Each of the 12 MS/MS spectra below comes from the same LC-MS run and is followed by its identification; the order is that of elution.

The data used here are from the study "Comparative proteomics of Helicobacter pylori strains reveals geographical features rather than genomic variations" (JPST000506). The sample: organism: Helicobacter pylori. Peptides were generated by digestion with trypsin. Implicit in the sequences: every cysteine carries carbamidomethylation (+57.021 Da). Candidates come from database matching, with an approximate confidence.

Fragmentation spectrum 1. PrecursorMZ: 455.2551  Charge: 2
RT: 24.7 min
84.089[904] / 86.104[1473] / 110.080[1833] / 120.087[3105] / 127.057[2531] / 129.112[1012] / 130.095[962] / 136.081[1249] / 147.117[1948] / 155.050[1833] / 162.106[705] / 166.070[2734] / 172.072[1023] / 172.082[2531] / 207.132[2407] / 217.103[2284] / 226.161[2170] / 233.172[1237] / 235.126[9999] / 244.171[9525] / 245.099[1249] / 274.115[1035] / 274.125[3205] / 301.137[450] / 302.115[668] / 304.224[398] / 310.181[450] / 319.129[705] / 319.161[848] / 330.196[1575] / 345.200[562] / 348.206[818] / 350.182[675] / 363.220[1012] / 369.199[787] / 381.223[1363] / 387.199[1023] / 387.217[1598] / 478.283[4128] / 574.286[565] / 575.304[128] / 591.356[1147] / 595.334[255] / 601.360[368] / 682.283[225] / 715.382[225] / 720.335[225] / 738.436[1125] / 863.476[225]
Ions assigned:
381.223	y3 +HPK
478.283	y4 +P
591.356	y5 +I
738.436	y6 +F
172.072	b2 +GN
302.115	b3-NH3
Assignment: GNFIPHPK
Estimated probability: 90%

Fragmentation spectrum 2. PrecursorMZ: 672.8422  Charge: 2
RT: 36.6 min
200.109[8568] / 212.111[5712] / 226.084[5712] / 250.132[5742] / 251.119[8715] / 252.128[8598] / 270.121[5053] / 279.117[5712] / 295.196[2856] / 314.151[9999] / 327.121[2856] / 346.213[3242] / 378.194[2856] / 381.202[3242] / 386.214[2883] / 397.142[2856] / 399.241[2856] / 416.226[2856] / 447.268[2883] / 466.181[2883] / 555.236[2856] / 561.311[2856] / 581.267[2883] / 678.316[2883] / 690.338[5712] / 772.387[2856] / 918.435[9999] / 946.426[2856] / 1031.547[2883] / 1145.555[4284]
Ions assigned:
346.213	y3 +AQK
447.268	y4 +T
561.311	y5 +N
690.338	y6 +E
918.435	y8 +DL
1031.547	y9 +I
314.151	b3 +AQN
Assignment: AQNIDLENTAQK
Estimated probability: 90%

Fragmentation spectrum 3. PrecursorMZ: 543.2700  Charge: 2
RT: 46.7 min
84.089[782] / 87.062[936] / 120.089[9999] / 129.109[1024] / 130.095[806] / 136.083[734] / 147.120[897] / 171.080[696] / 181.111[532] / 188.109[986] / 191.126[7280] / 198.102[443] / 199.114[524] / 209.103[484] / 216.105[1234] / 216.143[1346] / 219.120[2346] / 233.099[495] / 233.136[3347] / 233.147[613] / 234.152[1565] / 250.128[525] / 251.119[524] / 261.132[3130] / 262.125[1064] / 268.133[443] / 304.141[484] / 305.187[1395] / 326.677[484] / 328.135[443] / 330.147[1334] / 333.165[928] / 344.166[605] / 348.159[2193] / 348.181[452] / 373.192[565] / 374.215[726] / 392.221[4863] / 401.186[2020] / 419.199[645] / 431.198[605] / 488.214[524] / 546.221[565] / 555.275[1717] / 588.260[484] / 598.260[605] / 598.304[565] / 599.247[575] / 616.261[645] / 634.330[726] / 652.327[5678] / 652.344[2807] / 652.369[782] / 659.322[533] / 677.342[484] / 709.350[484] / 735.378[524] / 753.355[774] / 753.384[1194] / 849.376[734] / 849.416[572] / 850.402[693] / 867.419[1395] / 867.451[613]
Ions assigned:
305.187	y3 +ASK
392.221	y4 +S
555.275	y5 +Y
652.327	y6 +P
753.384	y7 +T
867.419	y8 +N
634.330	y6-H2O
735.378	y7-H2O
849.416	y8-H2O
850.402	y8-NH3
330.147	int PYS-H2O
348.159	int PYS
Assignment: AFNTPYSASK
Estimated probability: 99%

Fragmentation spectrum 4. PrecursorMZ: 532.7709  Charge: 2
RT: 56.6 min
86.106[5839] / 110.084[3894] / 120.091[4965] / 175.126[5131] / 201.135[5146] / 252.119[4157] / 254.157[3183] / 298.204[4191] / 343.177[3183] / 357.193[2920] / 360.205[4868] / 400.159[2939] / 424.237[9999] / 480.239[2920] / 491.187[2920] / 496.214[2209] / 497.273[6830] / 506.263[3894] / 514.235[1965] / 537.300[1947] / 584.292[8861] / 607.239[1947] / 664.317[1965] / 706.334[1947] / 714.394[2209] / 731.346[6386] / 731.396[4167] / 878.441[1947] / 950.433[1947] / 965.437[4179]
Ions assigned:
360.205	y3 +NAR
584.292	y5 +SH
731.346	y6 +F
878.441	y7 +F
343.177	y3-NH3
480.239	y4-NH3
Assignment: VSFFSHNAR
Estimated probability: 99%

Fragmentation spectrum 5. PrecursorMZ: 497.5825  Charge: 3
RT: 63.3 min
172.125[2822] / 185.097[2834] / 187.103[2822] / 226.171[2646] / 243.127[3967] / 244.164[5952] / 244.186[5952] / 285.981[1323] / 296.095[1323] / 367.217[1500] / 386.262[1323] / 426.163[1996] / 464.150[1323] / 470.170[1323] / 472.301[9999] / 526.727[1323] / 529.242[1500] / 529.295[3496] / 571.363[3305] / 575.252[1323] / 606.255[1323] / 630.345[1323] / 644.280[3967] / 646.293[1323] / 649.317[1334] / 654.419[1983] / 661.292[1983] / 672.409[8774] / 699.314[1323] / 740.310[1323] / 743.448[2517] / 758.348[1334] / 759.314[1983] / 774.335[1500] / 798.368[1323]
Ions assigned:
244.164	y2 +PK
529.295	y5 +GLD
630.345	y6 +T
646.293	b6
Assignment: MLQTGDNTTGLDPK
Estimated probability: 90%

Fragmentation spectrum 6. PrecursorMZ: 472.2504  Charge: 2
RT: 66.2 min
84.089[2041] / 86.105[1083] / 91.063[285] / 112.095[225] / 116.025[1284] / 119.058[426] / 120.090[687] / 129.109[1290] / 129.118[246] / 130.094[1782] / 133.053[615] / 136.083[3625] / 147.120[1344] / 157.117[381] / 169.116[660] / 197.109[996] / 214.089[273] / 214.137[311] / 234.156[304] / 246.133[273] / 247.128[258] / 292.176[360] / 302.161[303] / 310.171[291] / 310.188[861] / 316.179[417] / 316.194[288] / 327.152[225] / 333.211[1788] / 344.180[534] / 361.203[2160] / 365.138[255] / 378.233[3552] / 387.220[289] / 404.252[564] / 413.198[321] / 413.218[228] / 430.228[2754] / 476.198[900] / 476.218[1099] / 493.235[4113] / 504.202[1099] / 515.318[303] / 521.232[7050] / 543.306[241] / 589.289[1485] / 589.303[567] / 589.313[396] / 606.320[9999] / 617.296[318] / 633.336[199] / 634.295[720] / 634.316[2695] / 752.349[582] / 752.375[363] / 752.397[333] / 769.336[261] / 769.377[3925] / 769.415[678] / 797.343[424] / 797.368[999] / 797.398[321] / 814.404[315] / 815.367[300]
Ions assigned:
310.171	y2 +YK
361.203	b3 +RGF
521.232	b4 +C
634.316	b5 +L
797.368	b6 +Y
504.202	b4-NH3
617.296	b5-NH3
493.235	a4
606.320	a5
Assignment: RGFCLYK
Estimated probability: 85%

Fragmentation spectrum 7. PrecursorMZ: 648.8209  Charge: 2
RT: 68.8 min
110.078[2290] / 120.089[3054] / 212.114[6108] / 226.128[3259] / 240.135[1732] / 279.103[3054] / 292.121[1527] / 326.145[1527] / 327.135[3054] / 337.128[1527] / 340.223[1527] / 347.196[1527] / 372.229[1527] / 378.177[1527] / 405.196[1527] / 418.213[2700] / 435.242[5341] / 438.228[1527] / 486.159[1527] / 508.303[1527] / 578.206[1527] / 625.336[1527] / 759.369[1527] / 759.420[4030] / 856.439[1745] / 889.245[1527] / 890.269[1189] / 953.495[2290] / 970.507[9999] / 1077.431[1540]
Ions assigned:
435.242	y3 +PYR
759.420	y7
970.507	y9 +PN
327.135	b3 +PND
418.213	y3-NH3
856.439	y8-NH3
953.495	y9-NH3
326.145	int NGPG
Assignment: PNDPNGPGLPYR
Estimated probability: 90%

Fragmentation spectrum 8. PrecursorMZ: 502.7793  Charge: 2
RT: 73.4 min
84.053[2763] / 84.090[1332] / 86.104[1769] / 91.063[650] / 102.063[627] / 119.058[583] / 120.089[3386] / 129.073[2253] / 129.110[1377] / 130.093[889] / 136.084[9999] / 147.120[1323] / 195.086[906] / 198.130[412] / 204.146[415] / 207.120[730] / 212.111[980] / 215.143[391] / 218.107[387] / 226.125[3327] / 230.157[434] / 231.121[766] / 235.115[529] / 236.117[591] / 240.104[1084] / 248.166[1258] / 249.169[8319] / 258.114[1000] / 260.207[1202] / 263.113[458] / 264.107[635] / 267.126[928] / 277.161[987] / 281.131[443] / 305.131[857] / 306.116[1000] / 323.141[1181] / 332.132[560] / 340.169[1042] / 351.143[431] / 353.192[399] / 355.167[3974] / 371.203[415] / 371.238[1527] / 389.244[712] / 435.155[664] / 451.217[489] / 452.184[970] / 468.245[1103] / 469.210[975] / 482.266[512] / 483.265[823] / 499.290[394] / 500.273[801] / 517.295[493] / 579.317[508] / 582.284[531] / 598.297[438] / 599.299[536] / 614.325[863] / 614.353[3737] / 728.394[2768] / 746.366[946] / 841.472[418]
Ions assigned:
389.244	y3 +ELK
517.295	y4 +Q
614.353	y5 +P
728.394	y6 +N
841.472	y7 +L
499.290	y4-H2O
500.273	y4-NH3
598.297	b5-H2O
Assignment: YLNPQELK
Estimated probability: 90%

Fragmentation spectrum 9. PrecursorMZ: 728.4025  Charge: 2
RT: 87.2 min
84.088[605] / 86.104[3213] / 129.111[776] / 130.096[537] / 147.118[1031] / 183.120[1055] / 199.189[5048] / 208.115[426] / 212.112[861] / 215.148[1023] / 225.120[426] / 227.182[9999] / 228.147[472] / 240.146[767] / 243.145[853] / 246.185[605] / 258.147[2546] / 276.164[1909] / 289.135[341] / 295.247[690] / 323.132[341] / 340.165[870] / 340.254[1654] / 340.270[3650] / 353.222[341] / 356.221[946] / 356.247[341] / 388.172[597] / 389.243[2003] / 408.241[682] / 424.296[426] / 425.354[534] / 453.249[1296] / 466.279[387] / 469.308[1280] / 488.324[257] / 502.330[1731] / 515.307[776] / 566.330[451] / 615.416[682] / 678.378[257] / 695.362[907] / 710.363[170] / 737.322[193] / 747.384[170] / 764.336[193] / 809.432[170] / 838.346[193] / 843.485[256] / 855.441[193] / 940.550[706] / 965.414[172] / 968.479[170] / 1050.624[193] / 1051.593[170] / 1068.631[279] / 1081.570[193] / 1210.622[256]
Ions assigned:
246.185	y2 +VK
843.485	y7
940.550	y8 +P
1068.631	y9 +K
388.172	b3 +LNC
1081.570	b9
1210.622	b10 +E
356.221	y6-H2O²⁺
1050.624	y9-H2O
Assignment: LNCKPNQLLEVK
Estimated probability: 90%

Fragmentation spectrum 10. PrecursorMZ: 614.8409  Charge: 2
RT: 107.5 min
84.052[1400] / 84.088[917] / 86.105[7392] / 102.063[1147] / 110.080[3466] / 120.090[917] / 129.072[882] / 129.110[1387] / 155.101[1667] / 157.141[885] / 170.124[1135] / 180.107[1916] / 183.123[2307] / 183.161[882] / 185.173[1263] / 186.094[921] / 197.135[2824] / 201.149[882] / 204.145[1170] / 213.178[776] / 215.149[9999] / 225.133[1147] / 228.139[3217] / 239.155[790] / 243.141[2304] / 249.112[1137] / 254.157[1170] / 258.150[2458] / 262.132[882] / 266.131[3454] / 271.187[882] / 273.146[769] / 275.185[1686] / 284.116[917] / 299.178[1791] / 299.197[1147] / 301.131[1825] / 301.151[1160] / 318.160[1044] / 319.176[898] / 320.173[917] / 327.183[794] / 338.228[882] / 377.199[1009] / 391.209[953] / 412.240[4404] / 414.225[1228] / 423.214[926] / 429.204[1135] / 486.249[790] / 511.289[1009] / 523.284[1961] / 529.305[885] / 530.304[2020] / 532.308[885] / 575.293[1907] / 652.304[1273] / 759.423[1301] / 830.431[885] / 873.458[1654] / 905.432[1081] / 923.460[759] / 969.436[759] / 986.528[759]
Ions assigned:
575.293	y4
759.423	y6 +AL
873.458	y7 +N
986.528	y8 +L
523.284	b5-H2O
Assignment: EILNALYHQK
Estimated probability: 90%

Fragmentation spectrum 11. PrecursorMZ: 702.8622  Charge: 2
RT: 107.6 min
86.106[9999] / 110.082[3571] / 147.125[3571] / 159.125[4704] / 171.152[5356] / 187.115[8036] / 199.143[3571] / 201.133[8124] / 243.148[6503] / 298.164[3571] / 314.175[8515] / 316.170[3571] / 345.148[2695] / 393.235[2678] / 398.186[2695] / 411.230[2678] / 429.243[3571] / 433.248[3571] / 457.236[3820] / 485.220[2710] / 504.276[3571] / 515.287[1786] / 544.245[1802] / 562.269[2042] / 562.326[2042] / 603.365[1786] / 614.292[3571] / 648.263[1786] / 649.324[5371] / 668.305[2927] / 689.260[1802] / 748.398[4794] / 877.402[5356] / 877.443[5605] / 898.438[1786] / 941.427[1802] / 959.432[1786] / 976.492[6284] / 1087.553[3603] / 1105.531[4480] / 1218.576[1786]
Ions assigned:
433.248	y4
649.324	y6 +SE
748.398	y7 +V
877.443	y8 +E
429.243	b4
1087.553	y10-H2O
411.230	b4-H2O
345.148	int ENT
457.236	int EVEV
Assignment: SVIEVEVSENTAK
Estimated probability: 99%

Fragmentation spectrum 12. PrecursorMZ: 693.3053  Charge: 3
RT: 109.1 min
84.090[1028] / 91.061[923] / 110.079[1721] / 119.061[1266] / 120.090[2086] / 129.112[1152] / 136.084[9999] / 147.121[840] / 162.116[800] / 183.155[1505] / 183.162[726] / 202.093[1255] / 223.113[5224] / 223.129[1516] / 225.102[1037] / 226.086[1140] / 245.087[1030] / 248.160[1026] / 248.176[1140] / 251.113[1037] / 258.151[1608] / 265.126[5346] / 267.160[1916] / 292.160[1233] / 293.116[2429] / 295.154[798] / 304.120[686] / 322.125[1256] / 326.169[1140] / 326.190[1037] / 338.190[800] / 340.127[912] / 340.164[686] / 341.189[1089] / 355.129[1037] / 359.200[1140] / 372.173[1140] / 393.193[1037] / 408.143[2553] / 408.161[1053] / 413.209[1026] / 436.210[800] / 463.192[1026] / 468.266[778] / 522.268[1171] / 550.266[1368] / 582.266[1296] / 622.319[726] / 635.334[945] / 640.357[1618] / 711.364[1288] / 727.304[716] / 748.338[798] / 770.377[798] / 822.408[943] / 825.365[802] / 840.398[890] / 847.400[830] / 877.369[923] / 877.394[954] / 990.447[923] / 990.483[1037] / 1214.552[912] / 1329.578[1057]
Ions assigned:
248.160	y2 +TK
748.338	y6
877.394	y7 +E
990.483	y8 +L
1214.552	y10 +SH
1329.578	y11 +D
770.377	y13²⁺ +PI
293.116	b2 +YE
408.143	b3 +D
Assignment: YEDMPIDSHLEENQETK
Estimated probability: 90%